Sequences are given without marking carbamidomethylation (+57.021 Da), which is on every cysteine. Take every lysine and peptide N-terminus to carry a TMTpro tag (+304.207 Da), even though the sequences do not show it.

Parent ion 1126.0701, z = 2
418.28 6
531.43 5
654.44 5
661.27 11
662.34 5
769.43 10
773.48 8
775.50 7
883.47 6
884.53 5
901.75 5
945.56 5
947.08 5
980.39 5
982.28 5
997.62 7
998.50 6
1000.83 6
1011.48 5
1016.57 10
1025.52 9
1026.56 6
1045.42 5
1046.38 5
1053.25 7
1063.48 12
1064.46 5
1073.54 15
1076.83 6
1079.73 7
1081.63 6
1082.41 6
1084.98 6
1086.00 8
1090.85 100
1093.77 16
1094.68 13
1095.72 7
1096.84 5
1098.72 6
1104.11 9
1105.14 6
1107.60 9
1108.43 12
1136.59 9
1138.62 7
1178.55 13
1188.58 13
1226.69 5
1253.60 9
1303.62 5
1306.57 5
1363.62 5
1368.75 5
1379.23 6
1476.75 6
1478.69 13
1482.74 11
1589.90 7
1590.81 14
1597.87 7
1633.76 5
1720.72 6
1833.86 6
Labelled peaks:
- 662.34: y6
- 775.50: y7
- 1073.54: y10
- 1188.58: y11
- 1303.62: y12
- 1633.76: y15
- 1720.72: y16
- 1833.86: y17
- 418.28: b1
- 531.43: b2
- 1063.48: b7
- 1178.55: b8
- 1363.62: b10
- 1476.75: b11
- 1589.90: b12
- 1045.42: b7-18
- 1046.38: b7-17
- 1064.46: b7 M+1
Best match: LLSSNEDDANILSSPTDR (99%)
Elemental formula: C87[13C]7H156N24[15N]2O37 | Error: -1.9 ppm | Intensity explained: 23% | Bonds covered: 9 of 17 | Species: Homo sapiens | Order not shown by the fragments: S4-E6, A9-N10, S13-R18

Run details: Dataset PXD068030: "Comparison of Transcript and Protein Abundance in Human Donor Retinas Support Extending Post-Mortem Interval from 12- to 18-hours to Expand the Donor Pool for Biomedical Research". The sample derives from Homo sapiens. enzyme=trypsin. The instrument in this experiment was Orbitrap Eclipse; ions were fragmented by CID. MS2 resolution: low (0.5 m/z tolerance).